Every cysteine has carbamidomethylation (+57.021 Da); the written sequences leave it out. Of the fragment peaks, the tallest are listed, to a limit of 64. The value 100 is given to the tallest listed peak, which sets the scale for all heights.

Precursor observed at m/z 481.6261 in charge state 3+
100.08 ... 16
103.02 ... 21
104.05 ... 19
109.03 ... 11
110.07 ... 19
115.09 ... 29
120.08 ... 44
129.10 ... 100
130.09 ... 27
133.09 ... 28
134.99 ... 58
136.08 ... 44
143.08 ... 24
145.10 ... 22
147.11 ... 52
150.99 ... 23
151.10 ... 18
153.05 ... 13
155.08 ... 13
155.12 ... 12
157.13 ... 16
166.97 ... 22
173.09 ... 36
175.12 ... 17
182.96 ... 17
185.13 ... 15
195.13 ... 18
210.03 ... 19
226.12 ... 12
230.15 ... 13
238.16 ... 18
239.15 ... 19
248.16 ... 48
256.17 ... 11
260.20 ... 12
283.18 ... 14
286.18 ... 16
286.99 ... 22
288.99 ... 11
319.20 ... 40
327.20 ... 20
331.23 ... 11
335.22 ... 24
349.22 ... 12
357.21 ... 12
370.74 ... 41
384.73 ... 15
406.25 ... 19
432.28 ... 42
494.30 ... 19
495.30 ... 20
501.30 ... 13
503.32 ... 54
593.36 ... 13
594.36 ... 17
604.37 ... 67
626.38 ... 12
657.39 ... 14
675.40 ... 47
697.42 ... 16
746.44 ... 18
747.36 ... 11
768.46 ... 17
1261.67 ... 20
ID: [Formyl]-VKKLEAAATALATK
Est. probability: 50%
Runners-up: VK[Formyl]KLEAAATALATK 35%
Source protein: Large ribosomal subunit protein uL4 (Rpl4, Q9D8E6)
Labelled peaks, assuming the first:
100.08	a1+
129.10	y1-H2O+
130.09	y1-NH3+
147.11	y1+
151.10	y3-H2O++
230.15	y2-H2O+
238.16	b2-H2O+
248.16	y2+
256.17	b2+
286.18	int. TAL
319.20	y3+
349.22	b6++
357.21	int. ATAL
384.73	b7++
432.28	y4+
503.32	y5+
604.37	y6+
626.38	b5+
657.39	y7-H2O+
675.40	y7+
697.42	b6+
746.44	y8+
768.46	b7+

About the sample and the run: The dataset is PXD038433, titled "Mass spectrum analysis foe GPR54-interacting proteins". The biological source of the sample is Mus musculus. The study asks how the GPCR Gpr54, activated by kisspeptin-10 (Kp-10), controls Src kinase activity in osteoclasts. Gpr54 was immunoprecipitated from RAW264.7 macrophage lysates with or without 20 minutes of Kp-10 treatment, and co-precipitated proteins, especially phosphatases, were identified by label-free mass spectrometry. Experimental condition: strain: RAW264.7; material: macrophage cell line whole-cell lysate; time: 20 minutes; extract: anti-Gpr54 immunoprecipitation, on-bead tryptic digest. Enzymatic digestion was performed using trypsin. Setup: Q Exactive, HCD.